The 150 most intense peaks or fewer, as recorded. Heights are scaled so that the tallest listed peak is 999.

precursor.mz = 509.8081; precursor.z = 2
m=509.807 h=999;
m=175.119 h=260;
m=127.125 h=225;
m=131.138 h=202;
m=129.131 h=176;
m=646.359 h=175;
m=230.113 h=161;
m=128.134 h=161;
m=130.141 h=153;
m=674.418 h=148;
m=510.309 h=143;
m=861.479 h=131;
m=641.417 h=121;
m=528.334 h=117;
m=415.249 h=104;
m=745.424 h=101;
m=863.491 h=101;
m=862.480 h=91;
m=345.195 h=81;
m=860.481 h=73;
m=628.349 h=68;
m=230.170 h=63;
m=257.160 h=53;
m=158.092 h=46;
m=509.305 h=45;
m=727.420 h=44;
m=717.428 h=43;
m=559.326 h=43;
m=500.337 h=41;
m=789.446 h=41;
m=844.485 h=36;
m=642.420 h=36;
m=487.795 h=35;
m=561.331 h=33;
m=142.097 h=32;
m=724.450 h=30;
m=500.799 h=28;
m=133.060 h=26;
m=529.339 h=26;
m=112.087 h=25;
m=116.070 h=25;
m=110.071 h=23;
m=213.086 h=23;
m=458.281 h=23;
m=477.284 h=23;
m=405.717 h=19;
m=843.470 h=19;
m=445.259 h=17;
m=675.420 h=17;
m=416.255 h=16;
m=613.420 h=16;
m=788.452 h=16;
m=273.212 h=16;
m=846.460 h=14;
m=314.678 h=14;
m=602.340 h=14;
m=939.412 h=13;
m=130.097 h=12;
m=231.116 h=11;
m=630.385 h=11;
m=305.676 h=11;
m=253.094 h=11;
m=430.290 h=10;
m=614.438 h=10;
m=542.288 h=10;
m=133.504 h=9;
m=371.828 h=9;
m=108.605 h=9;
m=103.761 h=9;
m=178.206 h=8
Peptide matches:
1) (+229.16)-DLTSVVR [confident]
Share of listed intensity explained: 68%
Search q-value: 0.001
From protein: Spectrin beta chain (SPTBN1, A0A1D5PJY1)
Protein positions: 669-675
Organism: Gallus gallus
Neutral mass: 1017.602 Da
Peak annotations: 112.09 (Imm-R-17), 127.13 (tag reporter), 128.13 (tag reporter), 129.13 (tag reporter), 130.14 (tag reporter), 131.14 (tag reporter), 158.09 (y1-17), 175.12 (y1), 230.17 (tag ion), 257.16 (y2-17), 345.20 (b1), 430.29 (a2), 458.28 (b2), 500.80 (precursor-18^2), 509.81 (precursor^2), 510.31 (precursor^2+i), 559.33 (b3), 561.33 (y5), 628.35 (b4-18), 646.36 (b4), 674.42 (y6), 675.42 (y6+i), 717.43 (a5), 727.42 (b5-18), 745.42 (b5), 844.49 (b6)

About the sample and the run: Species sampled: Gallus gallus. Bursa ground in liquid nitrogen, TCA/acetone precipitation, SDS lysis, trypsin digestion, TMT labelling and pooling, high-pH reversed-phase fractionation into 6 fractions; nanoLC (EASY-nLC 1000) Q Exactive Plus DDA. Experimental condition: strain: specific-pathogen-free chicken; material: bursa of Fabricius; fraction: 5. The protease used was trypsin. Setup: Q Exactive Plus, HCD.